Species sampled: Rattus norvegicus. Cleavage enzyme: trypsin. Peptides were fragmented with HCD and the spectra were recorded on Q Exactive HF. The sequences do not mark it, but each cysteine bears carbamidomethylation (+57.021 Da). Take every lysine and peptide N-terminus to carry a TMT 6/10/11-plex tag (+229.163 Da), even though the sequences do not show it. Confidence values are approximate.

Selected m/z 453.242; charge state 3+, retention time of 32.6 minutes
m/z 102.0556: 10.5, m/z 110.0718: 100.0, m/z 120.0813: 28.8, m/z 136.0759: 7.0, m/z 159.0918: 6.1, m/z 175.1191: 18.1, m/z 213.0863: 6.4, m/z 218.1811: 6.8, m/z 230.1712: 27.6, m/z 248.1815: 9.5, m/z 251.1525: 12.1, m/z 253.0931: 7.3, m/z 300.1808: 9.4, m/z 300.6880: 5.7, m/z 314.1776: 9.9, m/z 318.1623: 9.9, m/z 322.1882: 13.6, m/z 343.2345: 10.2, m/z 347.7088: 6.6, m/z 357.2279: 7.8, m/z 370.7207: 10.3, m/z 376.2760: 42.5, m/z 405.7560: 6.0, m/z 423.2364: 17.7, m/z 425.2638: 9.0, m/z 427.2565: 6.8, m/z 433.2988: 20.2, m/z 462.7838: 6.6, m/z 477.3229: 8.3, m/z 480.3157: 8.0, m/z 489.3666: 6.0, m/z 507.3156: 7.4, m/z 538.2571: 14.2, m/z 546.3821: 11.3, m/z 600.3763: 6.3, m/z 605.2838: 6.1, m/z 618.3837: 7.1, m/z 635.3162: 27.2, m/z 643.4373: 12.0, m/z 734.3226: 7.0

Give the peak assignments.
376.28 [y(1)]; 477.32 [y(2)]; 605.28 [b(3)]; 734.32 [b(4)]; 102.06 [imm. E]; 120.08 [imm. F]; 230.17 [tag ion]

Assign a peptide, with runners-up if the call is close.
  MDEEFTK	very likely, 95%

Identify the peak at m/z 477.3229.
The peak at m/z 477.3229 comes from y(2), that is, the last 2 residues (TK), charge 1+.

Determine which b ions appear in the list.
b3 and b4.